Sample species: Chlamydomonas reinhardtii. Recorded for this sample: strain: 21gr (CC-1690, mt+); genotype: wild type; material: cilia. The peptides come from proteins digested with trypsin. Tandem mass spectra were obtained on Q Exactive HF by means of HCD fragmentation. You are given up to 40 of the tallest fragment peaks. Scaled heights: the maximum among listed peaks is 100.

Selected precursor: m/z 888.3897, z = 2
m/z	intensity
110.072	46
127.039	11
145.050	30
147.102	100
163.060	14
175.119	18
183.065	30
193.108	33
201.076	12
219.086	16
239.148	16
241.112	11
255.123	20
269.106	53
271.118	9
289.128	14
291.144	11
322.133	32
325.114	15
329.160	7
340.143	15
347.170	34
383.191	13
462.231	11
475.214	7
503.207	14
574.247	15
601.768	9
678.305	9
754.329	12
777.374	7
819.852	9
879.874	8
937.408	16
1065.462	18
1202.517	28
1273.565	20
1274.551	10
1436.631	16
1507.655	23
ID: HMAYAHQC(+57.02)VSEASER - 0.90
PTMs: carbamidomethylation on C8 | Monoisotopic mass: 1774.7515 Da | Cleavages seen: 11 of 14 | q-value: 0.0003
Explained peaks:
110.072	46	imm H
127.039	11	?
145.050	30	?
147.102	100	?
163.060	14	?
175.119	18	y1+
183.065	30	?
193.108	33	?
201.076	12	?
219.086	16	?
239.148	16	?
241.112	11	a2+
255.123	20	?
269.106	53	b2+
271.118	9	?
289.128	14	?
291.144	11	?
322.133	32	b3-H2O+
325.114	15	?
329.160	7	?
340.143	15	b3+
347.170	34	?
383.191	13	?
462.231	11	y4+
475.214	7	a4+
503.207	14	b4+
574.247	15	b5+
601.768	9	y10++
678.305	9	y6+
754.329	12	y13++
777.374	7	y7+
819.852	9	y14++
879.874	8	precursor-NH3++
937.408	16	y8+
1065.462	18	y9+
1202.517	28	y10+
1273.565	20	y11+
1274.551	10	?
1436.631	16	y12+
1507.655	23	y13+